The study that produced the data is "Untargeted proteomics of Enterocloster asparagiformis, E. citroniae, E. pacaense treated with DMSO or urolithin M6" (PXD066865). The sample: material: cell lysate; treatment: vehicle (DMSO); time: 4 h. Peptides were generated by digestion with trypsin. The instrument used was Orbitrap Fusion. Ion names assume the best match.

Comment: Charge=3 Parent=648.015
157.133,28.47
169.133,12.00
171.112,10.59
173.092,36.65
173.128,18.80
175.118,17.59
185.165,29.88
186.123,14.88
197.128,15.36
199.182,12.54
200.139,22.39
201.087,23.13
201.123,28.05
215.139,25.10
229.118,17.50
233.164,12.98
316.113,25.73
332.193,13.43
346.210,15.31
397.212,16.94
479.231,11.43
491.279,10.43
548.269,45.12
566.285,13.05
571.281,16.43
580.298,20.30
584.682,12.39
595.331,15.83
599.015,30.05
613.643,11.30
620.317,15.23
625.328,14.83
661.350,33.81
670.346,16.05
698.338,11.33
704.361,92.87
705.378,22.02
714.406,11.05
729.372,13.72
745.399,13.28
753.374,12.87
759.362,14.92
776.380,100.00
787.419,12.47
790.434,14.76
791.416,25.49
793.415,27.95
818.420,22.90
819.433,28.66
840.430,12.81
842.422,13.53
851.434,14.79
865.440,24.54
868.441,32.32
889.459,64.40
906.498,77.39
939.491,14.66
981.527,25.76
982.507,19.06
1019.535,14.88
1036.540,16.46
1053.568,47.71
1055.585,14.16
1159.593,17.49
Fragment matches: 332.193 y3, 548.269 y5, 661.350 y6, 776.380 y7, 889.459 y8, 1036.540 y9, 865.440 y15^2, 566.285 b5, 793.415 b7, 397.212 b7^2, 906.498 b8, 1053.568 b9, 200.139 y2-H2O, 201.123 y2-NH3, 759.362 y7-NH3, 185.165 a2
Peptide call: VLSEHLNLFIDLSENAK
Est. probability: 99%
Elemental formula: C87H140N22O28 | Calculated monoisotopic mass: 1941.0207 Da | Matched intensity: 38% | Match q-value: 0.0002